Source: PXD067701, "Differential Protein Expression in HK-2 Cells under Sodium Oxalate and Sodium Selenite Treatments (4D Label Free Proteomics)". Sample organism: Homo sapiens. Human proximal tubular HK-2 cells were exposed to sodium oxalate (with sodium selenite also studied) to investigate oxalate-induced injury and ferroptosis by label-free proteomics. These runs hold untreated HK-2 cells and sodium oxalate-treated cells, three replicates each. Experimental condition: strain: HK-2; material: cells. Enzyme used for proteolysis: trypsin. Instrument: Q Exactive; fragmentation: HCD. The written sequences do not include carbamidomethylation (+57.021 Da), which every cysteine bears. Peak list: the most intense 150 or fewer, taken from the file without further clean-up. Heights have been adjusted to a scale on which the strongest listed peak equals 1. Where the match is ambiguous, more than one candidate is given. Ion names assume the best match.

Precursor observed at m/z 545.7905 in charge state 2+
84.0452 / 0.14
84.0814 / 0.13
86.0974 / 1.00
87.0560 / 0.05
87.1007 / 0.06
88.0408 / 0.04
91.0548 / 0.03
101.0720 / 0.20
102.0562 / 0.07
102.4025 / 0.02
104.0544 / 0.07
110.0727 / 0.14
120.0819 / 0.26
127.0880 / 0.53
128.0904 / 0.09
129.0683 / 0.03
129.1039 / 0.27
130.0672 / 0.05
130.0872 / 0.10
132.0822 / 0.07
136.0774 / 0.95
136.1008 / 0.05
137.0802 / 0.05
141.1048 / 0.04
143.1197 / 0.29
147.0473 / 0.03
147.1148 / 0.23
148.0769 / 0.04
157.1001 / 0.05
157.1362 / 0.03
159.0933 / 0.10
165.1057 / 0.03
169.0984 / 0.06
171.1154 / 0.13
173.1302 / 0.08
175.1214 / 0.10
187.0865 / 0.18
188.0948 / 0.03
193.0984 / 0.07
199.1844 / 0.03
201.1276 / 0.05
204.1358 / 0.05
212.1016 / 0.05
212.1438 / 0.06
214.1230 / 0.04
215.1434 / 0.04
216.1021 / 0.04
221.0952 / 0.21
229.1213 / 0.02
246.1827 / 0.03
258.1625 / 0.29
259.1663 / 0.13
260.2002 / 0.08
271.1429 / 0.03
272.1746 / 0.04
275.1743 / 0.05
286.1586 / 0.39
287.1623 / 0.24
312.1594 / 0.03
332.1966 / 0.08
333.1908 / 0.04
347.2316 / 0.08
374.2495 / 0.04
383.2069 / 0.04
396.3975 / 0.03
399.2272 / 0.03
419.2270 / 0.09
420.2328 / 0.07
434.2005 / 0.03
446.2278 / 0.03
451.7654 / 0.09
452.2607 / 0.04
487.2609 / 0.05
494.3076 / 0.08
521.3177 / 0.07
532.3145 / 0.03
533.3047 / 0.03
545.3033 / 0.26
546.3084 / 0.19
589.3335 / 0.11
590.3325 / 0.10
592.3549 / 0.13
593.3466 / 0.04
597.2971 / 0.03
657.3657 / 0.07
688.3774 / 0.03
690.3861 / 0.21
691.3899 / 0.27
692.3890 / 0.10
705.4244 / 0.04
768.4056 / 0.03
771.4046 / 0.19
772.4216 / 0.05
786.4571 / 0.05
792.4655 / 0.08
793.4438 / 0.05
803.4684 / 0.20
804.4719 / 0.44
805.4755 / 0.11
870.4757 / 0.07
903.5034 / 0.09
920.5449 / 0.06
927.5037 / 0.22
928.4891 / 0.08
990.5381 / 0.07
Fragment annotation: y1 +K 147.1148; y2 +I 260.2002; y3 +S 347.2316; y4 +F 494.3076; y5 +Y 657.3657; y6 +N 771.4046; y7 +V 870.4757; y8 +G 927.5037; b2 +YG 221.0952; b4 +VN 434.2005; y1-H2O 129.1039; y1-NH3 130.0872; a2 193.0984; int. GVN 271.1429; imm K-NH3 84.0814; imm L/I 86.0974; imm N 87.0560; imm F 120.0819; imm Y 136.0774; imm L/I M+1 87.1007; imm Y M+1 137.0802
First choice: YGVNYFSIK (confidence 0.95)
Modifications: none | Calculated monoisotopic mass: 1089.5495 Da | Mass error: +15.5 ppm | Share of listed intensity explained: 35% | Bond coverage: 8 of 8 | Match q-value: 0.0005 | Source protein: Moesin (MSN, P26038) | Residues: 201-209 | Organism: Homo sapiens | Precursor neutral mass: 1089.566 Da | Residues whose order the peaks leave open: none